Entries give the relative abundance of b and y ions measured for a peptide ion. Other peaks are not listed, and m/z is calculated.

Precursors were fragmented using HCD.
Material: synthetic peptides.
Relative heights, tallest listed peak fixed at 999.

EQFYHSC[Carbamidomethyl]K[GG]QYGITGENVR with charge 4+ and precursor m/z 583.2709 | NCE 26
175.119 | 50 <y1>
258.108 | 60 <b2>
274.187 | 30 <y2>
287.651 | 30 <y5 2+>
338.175 | 330 <y6 2+>
388.230 | 170 <y3>
394.717 | 20 <y7 2+>
405.177 | 20 <b3>
517.273 | 180 <y4>
574.294 | 889 <y5>
588.281 | 40 <y14 3+>
642.636 | 40 <y15 3+>
661.783 | 20 <b9 2+>
675.342 | 999 <y6>
691.658 | 140 <y16 3+>
771.825 | 30 <b11 2+>
788.426 | 90 <y7>
828.367 | 30 <b12 2+>
845.448 | 120 <y8>
952.362 | 30 <b7>
1008.511 | 30 <y9>

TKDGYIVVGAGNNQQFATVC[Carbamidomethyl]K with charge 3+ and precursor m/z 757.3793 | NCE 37
136.075 | 200 <immonium Y>
147.113 | 150 <y1>
173.092 | 30 <b3 2+>
230.150 | 90 <b2>
307.143 | 999 <y2>
345.177 | 90 <b3>
402.198 | 30 <b4>
406.212 | 260 <y3>
507.260 | 340 <y4>
548.266 | 80 <y9 2+>
565.262 | 140 <b5>
578.297 | 360 <y5>
605.288 | 40 <y10 2+>
678.346 | 290 <b6>
725.365 | 380 <y6>
777.414 | 250 <b7>
853.424 | 140 <y7>
876.483 | 100 <b8>
933.504 | 50 <b9>
963.481 | 20 <y18 2+>
981.482 | 60 <y8>
982.497 | 20 <b19 2+>
1004.541 | 40 <b10>
1095.525 | 30 <y9>
1175.605 | 20 <b12>
1266.590 | 20 <y11>
1289.648 | 10 <b13>
1394.648 | 30 <y13>

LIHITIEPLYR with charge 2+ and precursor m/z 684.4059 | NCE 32
175.119 | 80 <y1>
227.175 | 20 <b2>
346.229 | 80 <b6 2+>
364.234 | 619 <b3>
477.318 | 80 <b4>
548.319 | 230 <y4>
571.322 | 490 <y9 2+>
578.366 | 30 <b5>
677.362 | 100 <y5>
790.446 | 170 <y6>
891.493 | 999 <y7>
1004.578 | 500 <y8>
1141.636 | 120 <y9>

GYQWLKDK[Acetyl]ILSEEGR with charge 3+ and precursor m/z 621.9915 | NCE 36
175.119 | 100 <y1>
181.095 | 10 <y3 2+>
221.092 | 160 <b2>
232.140 | 230 <y2>
349.151 | 160 <b3>
361.183 | 230 <y3>
490.226 | 220 <y4>
531.274 | 10 <b8 2+>
535.230 | 90 <b4>
577.258 | 999 <y5>
608.830 | 220 <y10 2+>
648.314 | 60 <b5>
665.372 | 80 <y11 2+>
690.342 | 999 <y6>
758.412 | 70 <y12 2+>
803.426 | 280 <y7>
891.436 | 60 <b7>
973.531 | 200 <y8>
1061.542 | 140 <b8>
1088.558 | 340 <y9>
1174.625 | 40 <b9>
1216.653 | 120 <y10>
1329.737 | 40 <y11>

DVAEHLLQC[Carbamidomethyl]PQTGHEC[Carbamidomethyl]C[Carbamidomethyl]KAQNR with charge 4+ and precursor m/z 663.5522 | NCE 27
175.119 | 20 <y1>
215.103 | 130 <b2>
286.140 | 40 <b3>
289.162 | 10 <y2>
389.708 | 10 <b7 2+>
415.182 | 10 <b4>
417.220 | 30 <y3>
453.738 | 90 <b8 2+>
468.711 | 30 <y7 2+>
488.258 | 80 <y4>
529.237 | 350 <y13 3+>
533.232 | 20 <y8 2+>
533.753 | 70 <b9 2+>
552.241 | 70 <b5>
582.580 | 140 <y14 3+>
601.761 | 60 <y9 2+>
616.353 | 10 <y5>
625.267 | 20 <y15 3+>
630.272 | 200 <y10 2+>
662.961 | 30 <y16 3+>
665.325 | 150 <b6>
680.796 | 390 <y11 2+>
696.832 | 20 <b12 2+>
700.656 | 30 <y17 3+>
744.825 | 110 <y12 2+>
746.342 | 130 <y18 3+>
778.409 | 210 <b7>
789.356 | 40 <y19 3+>
793.352 | 999 <y13 2+>
813.035 | 290 <y20 3+>
873.367 | 190 <y14 2+>
906.468 | 270 <b8>
936.414 | 30 <y7>
937.396 | 50 <y15 2+>
938.409 | 30 <b16 2+>
993.938 | 50 <y16 2+>
1050.480 | 40 <y17 2+>
1065.456 | 30 <y8>
1066.499 | 150 <b9>

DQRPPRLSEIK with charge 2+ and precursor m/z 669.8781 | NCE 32
147.113 | 33 <y1>
244.093 | 22 <b2>
260.197 | 33 <y2>
400.194 | 76 <b3>
540.283 | 54 <b9 2+>
596.825 | 22 <b10 2+>
612.365 | 999 <y10 2+>
939.562 | 130 <y8>

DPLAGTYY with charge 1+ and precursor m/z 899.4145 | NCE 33
182.081 | 30 <y1>
213.087 | 320 <b2>
326.171 | 999 <b3>
345.145 | 330 <y2>
397.208 | 559 <b4>
446.192 | 20 <y3>
454.230 | 390 <b5>
555.277 | 340 <b6>
574.251 | 20 <y5>
718.341 | 80 <b7>
784.388 | 20 <y7>

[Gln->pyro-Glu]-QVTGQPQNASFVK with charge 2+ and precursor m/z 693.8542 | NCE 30
147.113 | 150 <y1>
211.108 | 10 <b2>
246.181 | 50 <y2>
312.155 | 210 <b3>
369.177 | 120 <b4>
393.250 | 40 <y3>
445.740 | 190 <y8 2+>
497.235 | 220 <b5>
551.319 | 50 <y5>
588.804 | 10 <y11 2+>
665.362 | 80 <y6>
793.420 | 40 <y7>
836.390 | 10 <b8>
890.473 | 999 <y8>
907.427 | 30 <b9>
1075.553 | 20 <y10>

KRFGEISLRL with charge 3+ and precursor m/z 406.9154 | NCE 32
132.102 | 20 <y1>
244.663 | 20 <y4 2+>
285.203 | 10 <b2>
288.203 | 110 <y2>
309.672 | 40 <b5 2+>
401.287 | 170 <y3>
488.319 | 999 <y4>
545.822 | 70 <y9 2+>
601.403 | 140 <y5>
618.336 | 230 <b5>
730.446 | 10 <y6>
787.467 | 10 <y7>

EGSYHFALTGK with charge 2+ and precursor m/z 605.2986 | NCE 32
147.113 | 450 <y1>
187.071 | 110 <b2>
204.134 | 999 <y2>
274.103 | 190 <b3>
305.182 | 839 <y3>
387.219 | 549 <y7 2+>
418.266 | 250 <y4>
437.167 | 10 <b4>
468.751 | 220 <y8 2+>
489.303 | 460 <y5>
512.267 | 250 <y9 2+>
540.777 | 470 <y10 2+>
574.226 | 250 <b5>
636.372 | 809 <y6>
721.294 | 200 <b6>
773.430 | 559 <y7>
792.331 | 260 <b7>
905.415 | 190 <b8>
936.494 | 110 <y8>
1006.463 | 70 <b9>
1023.526 | 50 <y9>
1063.484 | 70 <b10>
1080.547 | 40 <y10>

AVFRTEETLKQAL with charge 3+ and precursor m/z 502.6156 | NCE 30
132.102 | 120 <y1>
171.113 | 250 <b2>
203.139 | 40 <y2>
331.198 | 60 <y3>
459.293 | 100 <y4>
474.282 | 30 <b4>
516.782 | 10 <y9 2+>
572.377 | 50 <y5>
575.330 | 20 <b5>
588.325 | 20 <b10 2+>
594.833 | 150 <y10 2+>
652.354 | 100 <b11 2+>
668.367 | 999 <y11 2+>
673.424 | 60 <y6>
687.872 | 90 <b12 2+>
704.373 | 100 <b6>
717.901 | 70 <y12 2+>
802.467 | 20 <y7>
833.415 | 170 <b7>
934.463 | 40 <b8>
1032.557 | 20 <y9>
1047.547 | 50 <b9>
1175.642 | 20 <b10>

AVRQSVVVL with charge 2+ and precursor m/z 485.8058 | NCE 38
132.102 | 224 <y1>
171.113 | 20 <b2>
231.170 | 214 <y2>
271.656 | 20 <b5 2+>
321.190 | 20 <b6 2+>
327.214 | 92 <b3>
455.272 | 41 <b4>
542.305 | 265 <b5>
641.373 | 999 <b6>
740.441 | 907 <b7>
800.499 | 10 <y7>
839.510 | 102 <b8>

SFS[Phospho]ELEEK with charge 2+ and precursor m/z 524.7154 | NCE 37
147.113 | 999 <y1>
235.108 | 490 <b2>
276.155 | 460 <y2>
405.198 | 280 <y3>
518.282 | 320 <y4>
647.325 | 170 <y5>

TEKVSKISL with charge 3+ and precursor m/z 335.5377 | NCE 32
132.102 | 999 <y1>
219.134 | 999 <y2>
231.098 | 270 <b2>
332.218 | 100 <y3>
359.193 | 90 <b3>
387.758 | 110 <y7 2+>
458.261 | 240 <b4>
460.313 | 150 <y4>
545.293 | 150 <b5>
547.345 | 629 <y5>
646.413 | 370 <y6>
673.388 | 70 <b6>